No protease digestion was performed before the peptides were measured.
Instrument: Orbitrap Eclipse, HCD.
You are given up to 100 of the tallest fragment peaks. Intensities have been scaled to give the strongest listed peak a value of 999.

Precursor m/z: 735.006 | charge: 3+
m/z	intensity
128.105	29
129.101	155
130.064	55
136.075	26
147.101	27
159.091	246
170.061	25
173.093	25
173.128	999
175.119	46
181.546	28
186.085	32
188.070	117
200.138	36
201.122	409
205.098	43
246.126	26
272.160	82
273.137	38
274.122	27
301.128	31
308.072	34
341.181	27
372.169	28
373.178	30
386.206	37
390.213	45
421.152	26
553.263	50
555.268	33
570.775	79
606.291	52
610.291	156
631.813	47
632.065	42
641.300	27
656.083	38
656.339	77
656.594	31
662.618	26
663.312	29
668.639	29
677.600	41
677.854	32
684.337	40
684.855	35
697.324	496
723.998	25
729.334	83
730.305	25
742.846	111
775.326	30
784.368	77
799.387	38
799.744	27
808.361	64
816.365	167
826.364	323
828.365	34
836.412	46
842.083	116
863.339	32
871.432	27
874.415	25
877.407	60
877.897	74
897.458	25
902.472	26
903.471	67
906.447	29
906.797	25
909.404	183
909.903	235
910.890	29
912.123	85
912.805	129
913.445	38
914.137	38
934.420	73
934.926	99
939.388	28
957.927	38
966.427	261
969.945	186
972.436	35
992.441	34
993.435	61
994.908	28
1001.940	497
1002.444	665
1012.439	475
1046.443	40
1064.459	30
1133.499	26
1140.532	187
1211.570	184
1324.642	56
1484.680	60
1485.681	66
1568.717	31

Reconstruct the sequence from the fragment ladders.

The neutral mass is 2201.996 Da for the 3+ precursor at m/z 735.006.

Beginning at water plus a proton (19.018), read the y ions from the C-terminus:
y1 175.119: +156.101 = R
y3 390.213: +215.094 = maybe N + T, or Q + S; order not shown
y4 553.263: +163.050 = Y
y5 610.291: +57.028 = G
y6 697.324: +87.033 = S
y7 826.364: +129.040 = E
y8 1012.439: +186.075 = W
y9 1140.532: +128.093 = K
y10 1211.570: +71.038 = A
y11 1324.642: +113.072 = L/I
y12 1484.680: +160.038 = C(+57.02)
What remains between the final y ion and the whole peptide (MH+)? 718.32 = a gap that this step does not resolve

From a start of one proton (1.007), the b ions read from the N-terminal end:
b2 201.122: +200.115 = maybe L/I + S, or T + V; order not shown
b3 272.160: +71.038 = A
b4 386.206: +114.046 = N
b(n) 992.441: +606.235 = a gap that this step does not resolve

The complement of y 1484.680 lies 333.12 from b 386.206: maybe M(+15.99) + W; order not shown

Sequence with mass gaps: [200.115 Da]AN[333.12 Da]C(cam)LAKWESGY[215.094 Da]R. I and L are not distinguished.

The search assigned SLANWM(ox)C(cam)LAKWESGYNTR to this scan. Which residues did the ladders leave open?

Gap 200.115 -> SL (200.116)
Gap 333.12 -> WM(ox) (333.115)
Gap 215.094 -> NT (215.091)
Calculated mass 2201.999 Da; observed 2201.996 Da.

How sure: firm
Fragment annotation: 175.119 -> y1, 390.213 -> y3, 553.263 -> y4, 610.291 -> y5, 697.324 -> y6, 826.364 -> y7, 1012.439 -> y8, 1140.532 -> y9, 570.775 -> y9++, 1211.570 -> y10, 606.291 -> y10++, 1324.642 -> y11, 1484.680 -> y12, 742.846 -> y12++, 816.365 -> y13++, 909.404 -> y14++, 966.427 -> y15++, 1001.940 -> y16++, 201.122 -> b2, 272.160 -> b3, 386.206 -> b4, 992.441 -> b8, 373.178 -> y3-NH3, 808.361 -> y7-H2O, 784.368 -> y13-CH4SO++, 877.407 -> y14-CH4SO++, 934.420 -> y15-CH4SO++, 957.927 -> y15-NH3++, 969.945 -> y16-CH4SO++, 993.435 -> y16-NH3++, 1046.443 -> b9-NH3, 173.128 -> a2, 729.334 -> precursor-NH3+++, 186.085 -> int. AN, 200.138 -> int. AK, 246.126 -> int. C(cam)L-CO, 274.122 -> int. C(cam)L, 301.128 -> int. NW, 308.072 -> int. M(ox)C(cam), 421.152 -> int. M(ox)C(cam)L, 136.075 -> Imm-Y, 159.091 -> Imm-W, 909.903 -> y14++ M+1, 934.926 -> y15-CH4SO++ M+1, 1002.444 -> y16++ M+1, 1485.681 -> y12 M+1